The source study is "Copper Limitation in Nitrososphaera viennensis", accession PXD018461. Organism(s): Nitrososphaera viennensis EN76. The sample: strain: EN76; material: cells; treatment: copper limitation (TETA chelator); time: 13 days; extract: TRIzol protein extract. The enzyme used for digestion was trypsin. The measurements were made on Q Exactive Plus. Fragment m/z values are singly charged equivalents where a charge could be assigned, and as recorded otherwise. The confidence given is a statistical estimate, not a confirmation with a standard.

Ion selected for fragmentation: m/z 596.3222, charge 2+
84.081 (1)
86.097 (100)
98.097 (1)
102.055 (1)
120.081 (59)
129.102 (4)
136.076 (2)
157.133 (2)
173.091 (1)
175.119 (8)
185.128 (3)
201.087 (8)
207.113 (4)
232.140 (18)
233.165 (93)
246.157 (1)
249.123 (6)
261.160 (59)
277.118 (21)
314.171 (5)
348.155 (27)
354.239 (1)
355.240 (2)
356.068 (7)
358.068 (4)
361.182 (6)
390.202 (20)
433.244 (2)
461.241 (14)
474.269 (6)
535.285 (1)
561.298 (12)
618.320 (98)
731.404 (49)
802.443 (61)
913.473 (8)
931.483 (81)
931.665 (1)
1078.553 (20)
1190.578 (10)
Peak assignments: L/I immonium at 86.097; y6 at 618.320; a2 at 233.165; y9 at 931.483; y8 at 802.443; F immonium at 120.081; b2 at 261.160; y7 at 731.404; internal FEA at 348.155; internal FE at 277.118; y10 at 1078.553; b3 at 390.202; y2 at 232.140; b4 at 461.241; y5 at 561.298; y9-18 at 913.473; y1 at 175.119; internal EA at 201.087; y3 at 361.182; internal FE-28 at 249.123; y4 at 474.269; internal EAL at 314.171; internal AL at 185.128; a4 at 433.244; internal AL-28 at 157.133; E immonium at 102.055; internal EA-28 at 173.091
Proposed sequence: IFEALGSLEGR [99%]
Cleavages seen: 10 of 10; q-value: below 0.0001; Order not fixed by the main ion series: none